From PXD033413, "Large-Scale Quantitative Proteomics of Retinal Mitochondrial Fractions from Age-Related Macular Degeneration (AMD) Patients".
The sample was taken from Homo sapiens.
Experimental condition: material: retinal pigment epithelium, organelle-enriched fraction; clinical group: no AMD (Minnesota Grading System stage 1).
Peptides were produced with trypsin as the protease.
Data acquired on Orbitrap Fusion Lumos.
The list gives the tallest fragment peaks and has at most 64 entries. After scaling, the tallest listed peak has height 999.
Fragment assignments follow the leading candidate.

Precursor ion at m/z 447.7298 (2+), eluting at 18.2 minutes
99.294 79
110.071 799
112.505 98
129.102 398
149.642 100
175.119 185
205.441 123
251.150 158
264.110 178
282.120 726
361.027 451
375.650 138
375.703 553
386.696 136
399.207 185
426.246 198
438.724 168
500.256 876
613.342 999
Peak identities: 175.119: y1 +R, 399.207: y3 +HS, 500.256: y4 +T, 613.342: y5 +L, 375.703: y6++ +H, 282.120: b3 +SGH, 264.110: b3-H2O, 438.724: precursor-H2O++, 251.150: HL internal, 110.071: imm H
Likeliest peptide: SGHLTHSR
Probability correct: 0.99
Alternative assignments: none close
Theoretical neutral mass: 893.4468 Da; Error: -1.9 ppm; Intensity explained: 74%; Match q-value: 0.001; Order not shown by the fragments: S1-G2, H6-S7